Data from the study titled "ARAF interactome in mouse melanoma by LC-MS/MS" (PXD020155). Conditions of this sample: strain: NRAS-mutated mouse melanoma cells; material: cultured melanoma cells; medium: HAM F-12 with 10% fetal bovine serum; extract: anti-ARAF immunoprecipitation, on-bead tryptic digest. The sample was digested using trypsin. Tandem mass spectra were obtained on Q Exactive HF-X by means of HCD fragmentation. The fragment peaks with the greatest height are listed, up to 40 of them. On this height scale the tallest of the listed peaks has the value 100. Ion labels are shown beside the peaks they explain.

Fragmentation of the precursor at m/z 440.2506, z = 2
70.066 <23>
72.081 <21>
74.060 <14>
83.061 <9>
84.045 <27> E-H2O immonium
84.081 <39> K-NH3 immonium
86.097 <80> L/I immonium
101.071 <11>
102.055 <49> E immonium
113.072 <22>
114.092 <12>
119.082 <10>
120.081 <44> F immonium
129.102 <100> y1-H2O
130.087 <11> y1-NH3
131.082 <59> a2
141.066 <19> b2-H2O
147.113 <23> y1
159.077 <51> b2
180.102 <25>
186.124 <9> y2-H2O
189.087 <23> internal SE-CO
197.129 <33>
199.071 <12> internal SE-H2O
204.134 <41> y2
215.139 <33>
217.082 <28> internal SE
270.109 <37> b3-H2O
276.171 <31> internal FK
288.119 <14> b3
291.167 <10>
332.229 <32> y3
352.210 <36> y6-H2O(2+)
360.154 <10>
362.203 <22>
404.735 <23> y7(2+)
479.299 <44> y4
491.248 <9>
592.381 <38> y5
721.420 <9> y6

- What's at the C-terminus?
  K = lysine.

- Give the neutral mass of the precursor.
  Taking the proton mass 1.00728 off the m/z and then multiplying by 2 gives 878.487 Da.

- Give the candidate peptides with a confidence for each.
  ASEIFKGK 0.98

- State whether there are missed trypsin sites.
  Cleavage was missed after K6, for a total of 1.